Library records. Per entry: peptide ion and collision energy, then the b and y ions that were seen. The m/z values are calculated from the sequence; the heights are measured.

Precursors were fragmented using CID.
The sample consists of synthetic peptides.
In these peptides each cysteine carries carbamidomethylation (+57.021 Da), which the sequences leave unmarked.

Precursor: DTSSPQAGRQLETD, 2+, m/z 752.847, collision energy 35
217.08 2 b2+
235.09 13 y2+
304.11 1 b3+
364.14 7 y3+
391.15 5 b4+
445.22 1 y8++
450.71 1 b9++
477.22 4 y4+
488.20 1 b5+
509.25 2 y9++
514.74 2 b10++
557.78 57 y10++
571.28 9 b11++
601.29 18 y11++
605.28 8 y5+
616.26 6 b6+
635.80 99 b12++
644.81 29 y12++
686.33 100 b13++
687.29 16 b7+
695.33 6 y13++
744.32 33 b8+
761.38 7 y6+
818.40 38 y7+
889.44 24 y8+
900.42 15 b9+
1017.50 3 y9+
1028.48 16 b10+
1114.55 49 y10+
1141.56 47 b11+
1201.58 4 y11+
1270.60 51 b12+
1288.61 2 y12+
1371.65 1 b13+
1389.66 1 y13+

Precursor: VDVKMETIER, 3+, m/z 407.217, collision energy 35
152.58 1 y2++
175.12 1 y1+
209.13 1 y3++
215.10 14 b2+
221.64 1 b4++
259.65 2 y4++
287.16 1 b5++
304.16 8 y2+
314.17 1 b3+
324.17 1 y5++
351.68 2 b6++
389.69 2 y6++
417.25 6 y3+
442.27 1 b4+
453.74 10 y7++
458.74 1 b8++
503.27 67 y8++
518.29 4 y4+
523.27 1 b9++
560.79 100 y9++
573.31 1 b5+
647.34 1 y5+
702.35 2 b6+
778.38 3 y6+
803.40 2 b7+
906.47 1 y7+
916.48 1 b8+

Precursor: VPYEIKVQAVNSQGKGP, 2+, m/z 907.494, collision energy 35
358.21 4 y4+
489.23 21 b4+
514.79 3 b9++
564.33 4 b10++
573.30 14 y6+
602.32 12 b5+
606.84 4 y12++
663.38 25 y13++
687.34 28 y7+
727.90 7 y14++
730.41 11 b6+
757.40 12 b14++
786.41 16 y8+
809.43 36 y15++
821.45 69 b15++
829.48 31 b7+
849.96 100 b16++
857.45 42 y9+
857.96 42 y16++
957.54 19 b8+
985.51 18 y10+
1028.58 20 b9+
1084.57 23 y11+
1127.65 37 b10+
1212.67 19 y12+
1241.69 15 b11+
1325.75 13 y13+
1328.72 3 b12+
1456.78 19 b13+
1513.80 4 b14+

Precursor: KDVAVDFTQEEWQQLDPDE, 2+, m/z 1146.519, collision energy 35
343.20 7 b3+
360.14 86 y3+
414.23 8 b4+
475.17 68 y4+
513.30 47 b5+
567.28 1 b10++
588.25 12 y5+
628.33 34 b6+
716.31 32 y6+
775.40 44 b7+
788.87 3 b13++
844.37 36 y7+
852.90 7 b14++
876.45 38 b8+
909.44 18 b15++
966.95 100 b16++
1004.50 45 b9+
1015.48 7 b17++
1030.45 48 y8+
1072.99 56 b18++
1133.55 33 b10+

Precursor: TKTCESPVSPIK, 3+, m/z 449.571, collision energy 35
147.11 3 y1+
166.10 1 b3++
179.13 1 y3++
222.64 2 y4++
230.15 10 b2+
246.12 1 b4++
260.20 1 y2+
272.18 1 y5++
310.64 7 b5++
320.71 83 y6++
331.20 10 b3+
354.16 68 b6++
357.25 6 y3+
364.22 20 y7++
402.68 9 b7++
428.74 4 y8++
444.28 19 y4+
491.23 3 b4+
495.73 2 b9++
508.76 2 y9++
543.35 18 y5+
544.26 7 b10++
559.28 18 y10++
600.80 4 b11++
620.27 14 b5+
623.33 3 y11++
640.40 100 y6+
707.30 35 b6+
727.43 8 y7+
804.36 1 b7+
856.48 1 y8+
903.42 1 b8+

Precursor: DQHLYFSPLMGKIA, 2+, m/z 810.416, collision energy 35
244.09 1 b2+
331.23 2 y3+
365.22 1 y7++
381.15 15 b3+
388.26 6 y4+
446.20 1 b7++
482.27 1 y9++
494.24 20 b4+
519.30 6 y5+
551.27 3 b9++
616.79 3 b10++
620.34 1 y11++
632.38 7 y6+
645.30 3 b11++
657.30 20 b5+
688.87 35 y12++
709.35 18 b12++
729.43 23 y7+
752.90 100 y13++
765.89 86 b13++
804.37 2 b6+
816.46 6 y8+
891.40 16 b7+
963.53 19 y9+
988.45 2 b8+
1101.54 16 b9+
1126.60 36 y10+
1232.58 29 b10+
1239.68 13 y11+
1289.60 13 b11+
1376.74 4 y12+
1417.69 5 b12+
1504.80 1 y13+

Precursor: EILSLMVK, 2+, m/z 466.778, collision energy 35
147.11 15 y1+
243.13 12 b2+
246.18 24 y2+
289.17 1 y5++
345.71 31 y6++
356.22 2 b3+
377.22 100 y3+
402.26 5 y7++
443.25 25 b4+
490.31 59 y4+
556.33 15 b5+
577.34 94 y5+
687.37 2 b6+
690.42 48 y6+
786.44 4 b7+
803.51 2 y7+

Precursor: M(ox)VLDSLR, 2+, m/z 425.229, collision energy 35
175.12 4 y1+
245.63 1 y4++
247.11 23 b2+
288.20 3 y2+
302.18 1 y5++
351.71 1 y6++
360.20 23 b3+
375.24 11 y3+
475.22 5 b4+
490.26 40 y4+
562.25 1 b5+
603.35 100 y5+
675.34 1 b6+
702.41 5 y6+

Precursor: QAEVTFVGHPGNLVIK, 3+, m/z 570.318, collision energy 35
200.10 1 b2+
260.20 1 y2+
322.21 1 y6++
329.15 2 b3+
359.27 1 y3+
370.74 7 y7++
428.21 1 b4+
439.27 4 y8++
467.78 32 y9++
472.35 1 y4+
485.24 2 b9++
517.31 24 y10++
529.26 1 b5+
533.77 1 b10++
562.28 1 b11++
586.39 1 y5+
590.85 36 y11++
641.37 100 y12++
643.41 3 y6+
675.84 1 b13++
690.90 32 y13++
740.47 35 y7+
755.42 34 y14++
775.40 1 b7+
781.92 2 b15++
790.94 5 y15++
832.42 1 b8+
877.53 1 y8+
934.55 3 y9+
969.48 1 b9+
1033.62 1 y10+
1066.53 1 b10+
1123.55 1 b11+

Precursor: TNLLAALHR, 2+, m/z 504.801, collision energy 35
175.12 9 y1+
216.10 25 b2+
284.17 4 y5++
312.18 13 y2+
329.18 25 b3+
397.26 21 y7++
425.26 19 y3+
442.27 10 b4+
454.28 6 y8++
496.30 100 y4+
513.30 3 b5+
567.34 69 y5+
584.34 5 b6+
680.42 53 y6+
697.42 3 b7+
793.50 20 y7+
834.48 8 b8+
907.55 1 y8+

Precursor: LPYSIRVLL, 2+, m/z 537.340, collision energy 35
211.14 6 b2+
245.19 2 y2+
250.68 1 y4++
307.22 1 y5++
344.25 1 y3+
365.72 1 b6++
374.21 4 b3+
415.25 16 b7++
432.27 8 y7++
461.24 2 b4+
471.79 43 b8++
480.80 100 y8++
500.36 7 y4+
574.32 1 b5+
613.44 8 y5+
700.47 25 y6+
730.42 3 b6+
829.49 8 b7+
863.53 30 y7+
942.58 4 b8+
960.59 6 y8+

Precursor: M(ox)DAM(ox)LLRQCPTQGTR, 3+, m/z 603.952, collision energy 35
175.12 4 y1+
231.13 1 y4++
263.07 15 b2+
276.17 3 y2+
281.65 1 y5++
330.18 14 y6++
333.19 8 y3+
334.11 12 b3+
410.19 8 y7++
432.21 21 b7++
461.25 13 y4+
474.22 8 y8++
481.14 12 b4+
496.24 17 b8++
552.27 84 y9++
562.29 77 y5+
576.25 71 b9++
608.81 11 y10++
624.78 4 b10++
659.35 87 y6+
665.36 49 y11++
675.30 8 b11++
707.31 33 b6+
738.87 100 y12++
739.33 100 b12++
774.39 51 y13++
818.37 10 b14++
819.38 15 y7+
831.91 26 y14++
863.41 6 b7+
947.44 37 y8+
991.47 6 b8+
1151.50 4 b9+

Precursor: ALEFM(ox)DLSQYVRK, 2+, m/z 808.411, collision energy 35
303.21 24 y2+
314.17 9 b3+
402.28 12 y3+
447.26 4 y7++
461.24 10 b4+
504.78 3 y8++
565.35 43 y4+
578.29 11 y9++
608.27 6 b5+
651.83 88 y10++
693.40 32 y5+
716.35 62 y11++
723.30 32 b6+
735.36 9 b12++
772.89 18 y12++
780.44 88 y6+
836.39 11 b7+
893.52 100 y7+
923.42 7 b8+
1008.55 61 y8+
1051.48 6 b9+
1155.58 29 y9+
1214.54 11 b10+
1302.65 18 y10+
1313.61 10 b11+
1431.69 7 y11+
1469.71 10 b12+
1544.78 1 y12+

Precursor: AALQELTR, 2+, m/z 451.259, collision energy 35
143.08 9 b2+
175.12 7 y1+
256.17 14 b3+
259.65 1 y4++
276.17 23 y2+
323.68 5 y5++
380.22 100 y6++
384.22 11 b4+
389.25 18 y3+
415.74 10 y7++
513.27 8 b5+
518.29 46 y4+
626.35 12 b6+
646.35 50 y5+
727.40 5 b7+
759.44 22 y6+
830.47 1 y7+